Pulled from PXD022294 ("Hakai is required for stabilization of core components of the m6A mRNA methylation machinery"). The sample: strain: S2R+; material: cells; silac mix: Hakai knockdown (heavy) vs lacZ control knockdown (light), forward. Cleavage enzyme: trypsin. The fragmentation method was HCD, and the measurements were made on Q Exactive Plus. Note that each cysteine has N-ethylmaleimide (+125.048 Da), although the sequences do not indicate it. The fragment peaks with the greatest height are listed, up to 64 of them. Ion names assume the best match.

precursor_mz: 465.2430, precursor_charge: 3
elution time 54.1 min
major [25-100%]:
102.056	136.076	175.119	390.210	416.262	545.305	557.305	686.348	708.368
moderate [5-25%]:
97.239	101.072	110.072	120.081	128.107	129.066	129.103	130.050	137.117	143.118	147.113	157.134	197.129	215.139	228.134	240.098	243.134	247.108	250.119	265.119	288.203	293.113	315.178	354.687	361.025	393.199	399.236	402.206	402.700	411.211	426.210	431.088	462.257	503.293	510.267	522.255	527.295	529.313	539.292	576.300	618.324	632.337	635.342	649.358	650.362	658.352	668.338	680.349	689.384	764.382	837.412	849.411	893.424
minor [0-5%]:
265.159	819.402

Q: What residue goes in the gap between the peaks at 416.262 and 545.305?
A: The interval measures 129.043 and matches glutamate (E), residue mass 129.043.

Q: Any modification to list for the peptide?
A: Yes, as follows: deamidation on Q6.

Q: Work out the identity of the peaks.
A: 101.072 = Q immonium | 102.056 = E immonium | 136.076 = Y immonium | 175.119 = y(1) | 215.139 = internal-LE-CO | 243.134 = internal-LE | 265.119 = internal-Q[Deamidated]Y-CO | 288.203 = y(2) | 293.113 = internal-Q[Deamidated]Y | 315.178 = b(3) | 354.687 = y(5)++ | 399.236 = y(3)-NH3 | 416.262 = y(3) | 527.295 = y(4)-H2O | 529.313 = a(5) | 539.292 = b(5)-H2O | 545.305 = y(4) | 557.305 = b(5) | 618.324 = y(9)++ | 658.352 = a(6) | 668.338 = b(6)-H2O | 686.348 = b(6) | 708.368 = y(5) | 819.402 = y(6)-H2O | 837.412 = y(6) | 849.411 = b(7)

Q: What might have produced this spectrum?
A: GTRLEQ[Deamidated]YEQIR (confidence 99%)